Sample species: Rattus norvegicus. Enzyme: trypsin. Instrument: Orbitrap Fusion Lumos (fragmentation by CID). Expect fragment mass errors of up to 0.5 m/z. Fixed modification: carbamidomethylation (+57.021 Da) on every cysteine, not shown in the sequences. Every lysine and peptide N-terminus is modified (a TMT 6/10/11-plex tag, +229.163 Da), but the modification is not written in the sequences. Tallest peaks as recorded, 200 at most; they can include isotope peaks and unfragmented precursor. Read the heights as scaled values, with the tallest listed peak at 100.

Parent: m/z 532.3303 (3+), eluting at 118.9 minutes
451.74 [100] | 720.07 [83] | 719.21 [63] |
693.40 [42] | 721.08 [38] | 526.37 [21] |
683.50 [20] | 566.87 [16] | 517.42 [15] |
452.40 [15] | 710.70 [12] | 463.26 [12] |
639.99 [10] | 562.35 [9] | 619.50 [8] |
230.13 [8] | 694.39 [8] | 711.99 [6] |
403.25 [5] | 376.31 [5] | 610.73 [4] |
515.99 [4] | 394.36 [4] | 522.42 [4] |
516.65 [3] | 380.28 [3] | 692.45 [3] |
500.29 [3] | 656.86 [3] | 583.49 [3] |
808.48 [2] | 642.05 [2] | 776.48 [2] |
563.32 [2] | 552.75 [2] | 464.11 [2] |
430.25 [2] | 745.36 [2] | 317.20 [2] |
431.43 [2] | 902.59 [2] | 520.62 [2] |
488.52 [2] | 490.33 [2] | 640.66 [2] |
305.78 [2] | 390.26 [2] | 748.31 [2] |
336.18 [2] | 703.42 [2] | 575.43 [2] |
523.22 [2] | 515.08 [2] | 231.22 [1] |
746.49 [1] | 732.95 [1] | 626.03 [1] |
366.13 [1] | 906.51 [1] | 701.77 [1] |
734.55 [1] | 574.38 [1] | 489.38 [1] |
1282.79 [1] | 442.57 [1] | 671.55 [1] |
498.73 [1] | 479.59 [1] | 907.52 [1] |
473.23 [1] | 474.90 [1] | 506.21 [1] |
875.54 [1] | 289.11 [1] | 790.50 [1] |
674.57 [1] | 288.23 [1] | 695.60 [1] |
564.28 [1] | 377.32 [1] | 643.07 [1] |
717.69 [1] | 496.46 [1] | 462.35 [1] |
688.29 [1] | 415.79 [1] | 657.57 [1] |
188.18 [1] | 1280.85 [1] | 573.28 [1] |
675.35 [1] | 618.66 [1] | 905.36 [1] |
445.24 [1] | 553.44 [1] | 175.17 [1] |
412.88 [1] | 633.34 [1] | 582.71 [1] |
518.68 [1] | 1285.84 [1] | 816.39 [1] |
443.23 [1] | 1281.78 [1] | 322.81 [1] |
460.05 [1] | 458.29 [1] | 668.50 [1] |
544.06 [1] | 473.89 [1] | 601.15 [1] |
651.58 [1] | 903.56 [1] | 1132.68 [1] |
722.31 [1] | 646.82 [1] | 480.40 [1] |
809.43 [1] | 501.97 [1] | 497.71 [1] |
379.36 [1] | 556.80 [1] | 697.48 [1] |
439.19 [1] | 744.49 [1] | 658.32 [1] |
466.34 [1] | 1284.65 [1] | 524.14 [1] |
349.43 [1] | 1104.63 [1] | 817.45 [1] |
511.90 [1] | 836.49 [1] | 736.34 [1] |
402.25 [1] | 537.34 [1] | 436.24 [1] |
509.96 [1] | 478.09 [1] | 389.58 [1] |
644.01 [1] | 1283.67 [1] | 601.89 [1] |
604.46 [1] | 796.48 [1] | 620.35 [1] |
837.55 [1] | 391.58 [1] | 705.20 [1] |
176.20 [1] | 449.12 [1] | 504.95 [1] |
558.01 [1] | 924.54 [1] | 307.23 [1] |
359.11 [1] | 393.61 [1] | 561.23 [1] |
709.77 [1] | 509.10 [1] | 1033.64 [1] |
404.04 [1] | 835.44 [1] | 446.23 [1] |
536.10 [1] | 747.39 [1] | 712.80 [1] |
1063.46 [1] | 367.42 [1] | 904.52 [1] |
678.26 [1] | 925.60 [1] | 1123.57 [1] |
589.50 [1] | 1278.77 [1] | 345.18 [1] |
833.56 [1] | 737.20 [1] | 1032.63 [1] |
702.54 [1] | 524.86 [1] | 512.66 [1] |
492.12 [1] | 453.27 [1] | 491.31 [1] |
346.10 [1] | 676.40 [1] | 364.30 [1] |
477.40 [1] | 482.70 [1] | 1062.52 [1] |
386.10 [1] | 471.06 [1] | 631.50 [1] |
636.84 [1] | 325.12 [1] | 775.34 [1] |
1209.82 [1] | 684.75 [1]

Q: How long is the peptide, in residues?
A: Peptide length = 8 residues.

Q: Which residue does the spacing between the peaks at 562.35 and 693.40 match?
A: It works out to 131.05, which fits methionine (M) (residue mass 131.04).

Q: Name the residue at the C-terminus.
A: Lysine, written K.

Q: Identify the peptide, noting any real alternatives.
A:
#1 SLKDMVSK (confidence 0.99)

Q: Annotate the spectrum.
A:
376.31 y1
463.26 y2
562.35 y3
693.40 y4
808.48 y5
583.49 y6^2
639.99 y7^2
317.20 b1
430.25 b2
394.36 b3^2
451.74 b4^2
517.42 b5^2
566.87 b6^2
610.73 b7^2
526.37 prec-H2O^3
377.32 y1 isotope
464.11 y2 isotope
563.32 y3 isotope
694.39 y4 isotope
809.43 y5 isotope

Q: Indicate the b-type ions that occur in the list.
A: b1, b2, b3, b4, b5, b6 and b7.

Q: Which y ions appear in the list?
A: y1, y2, y3, y4, y5, y6 and y7.